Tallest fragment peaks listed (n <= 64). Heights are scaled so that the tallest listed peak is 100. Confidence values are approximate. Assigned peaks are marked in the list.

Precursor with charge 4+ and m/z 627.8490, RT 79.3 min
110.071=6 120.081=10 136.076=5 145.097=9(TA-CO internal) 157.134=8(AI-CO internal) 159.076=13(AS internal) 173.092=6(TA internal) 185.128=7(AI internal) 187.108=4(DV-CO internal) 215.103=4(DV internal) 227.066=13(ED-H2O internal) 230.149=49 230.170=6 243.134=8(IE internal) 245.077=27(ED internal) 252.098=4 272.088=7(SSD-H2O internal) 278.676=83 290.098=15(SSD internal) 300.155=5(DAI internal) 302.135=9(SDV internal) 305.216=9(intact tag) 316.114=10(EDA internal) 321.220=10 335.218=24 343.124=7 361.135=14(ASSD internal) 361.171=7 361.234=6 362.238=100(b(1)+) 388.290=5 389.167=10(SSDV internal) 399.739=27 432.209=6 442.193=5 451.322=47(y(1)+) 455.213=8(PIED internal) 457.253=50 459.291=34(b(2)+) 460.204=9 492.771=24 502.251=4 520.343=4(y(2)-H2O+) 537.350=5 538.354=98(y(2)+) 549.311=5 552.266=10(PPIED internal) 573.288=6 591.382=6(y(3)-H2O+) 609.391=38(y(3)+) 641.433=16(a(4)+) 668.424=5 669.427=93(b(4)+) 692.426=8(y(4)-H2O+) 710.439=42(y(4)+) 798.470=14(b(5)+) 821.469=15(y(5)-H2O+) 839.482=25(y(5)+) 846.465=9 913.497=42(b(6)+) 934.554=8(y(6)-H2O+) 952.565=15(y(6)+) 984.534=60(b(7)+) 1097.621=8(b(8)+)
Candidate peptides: {"[+304.2071]-GPPIEDAIASSDVLETASK[+304.2071]": "99%"}
Molecular formula: C97[13C]14H184N22[15N]4O38
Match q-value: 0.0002
Source protein: HBS1-like protein (HBS1L, Q9Y450)
Observed mass: 2507.367 Da
Residues whose order the peaks leave open: P3-I4, A9-V13

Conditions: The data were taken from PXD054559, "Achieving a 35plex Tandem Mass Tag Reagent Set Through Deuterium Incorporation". In terms of species, the sample is from Homo sapiens. Experimental condition: material: cells. The enzyme used for digestion was trypsin. Fragmentation mode: HCD.